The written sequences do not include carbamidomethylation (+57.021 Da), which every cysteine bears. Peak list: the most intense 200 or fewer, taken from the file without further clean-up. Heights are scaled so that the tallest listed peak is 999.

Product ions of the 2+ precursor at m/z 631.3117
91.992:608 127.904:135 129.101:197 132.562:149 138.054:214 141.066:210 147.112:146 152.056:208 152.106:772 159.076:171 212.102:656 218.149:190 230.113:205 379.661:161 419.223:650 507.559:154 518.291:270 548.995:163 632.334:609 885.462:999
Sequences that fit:
- ASAM(ox)GK(cr)NVSNAK (99%)
Modifications: oxidation on M4 and crotonylation on K6 | Mass error: -3.5 ppm | Cleavages seen: 6 of 11 | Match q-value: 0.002 | Measured neutral mass: 1260.609 Da
Matched peaks: 129.10 = y1-H2O, 141.07 = b2-H2O, 147.11 = y1, 159.08 = b2, 212.10 = b3-H2O, 218.15 = y2, 230.11 = b3, 419.22 = y4, 518.29 = y5

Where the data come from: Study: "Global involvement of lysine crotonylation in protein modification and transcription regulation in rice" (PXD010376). Sample source (organism): Oryza sativa. Digest: trypsin. Instrument used: Q Exactive. Fragmentation used: HCD.